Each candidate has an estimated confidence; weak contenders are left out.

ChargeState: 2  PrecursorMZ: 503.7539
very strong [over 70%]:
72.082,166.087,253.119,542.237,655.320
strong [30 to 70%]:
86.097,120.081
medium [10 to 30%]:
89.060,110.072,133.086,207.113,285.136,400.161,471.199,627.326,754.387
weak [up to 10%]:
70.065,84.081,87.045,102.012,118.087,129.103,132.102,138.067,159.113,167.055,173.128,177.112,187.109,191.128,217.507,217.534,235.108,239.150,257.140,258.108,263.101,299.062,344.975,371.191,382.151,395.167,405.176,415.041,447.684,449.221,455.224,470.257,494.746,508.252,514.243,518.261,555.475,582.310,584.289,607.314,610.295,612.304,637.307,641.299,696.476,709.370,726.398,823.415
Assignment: HFDAALVSF
Certainty: high, 99%
PTMs: none; Intensity explained: 82%; Bonds covered: 7 of 8; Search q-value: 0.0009; Protein: Sodium-dependent neutral amino acid transporter SLC6A17 (SLC6A17, Q9H1V8); Position in protein: 330-338; Protein's organism: Homo sapiens; Precursor neutral mass: 1005.493 Da
Identified fragments:
mz,ion
72.082,imm V
86.097,imm L/I
110.072,imm H
120.081,imm F
159.113,internal-VS-28
166.087,y1
187.109,internal-VS
235.108,y2-18
253.119,y2
257.140,a2
258.108,internal-DAA
263.101,internal-FD
285.136,b2
371.191,internal-DAAL
382.151,b3-18
400.161,b3
405.176,internal-FDAA
471.199,b4
494.746,parent-18^2+
514.243,a5
542.237,b5
627.326,a6
637.307,b6-18
655.320,b6
726.398,a7
754.387,b7
823.415,b8-18

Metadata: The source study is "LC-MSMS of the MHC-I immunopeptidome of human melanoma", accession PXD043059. Sample species: Homo sapiens. Recorded for this sample: extract: MHC class I immunoprecipitated peptides. Sample preparation did not include digestion with a protease. The instrument used was orbitrap.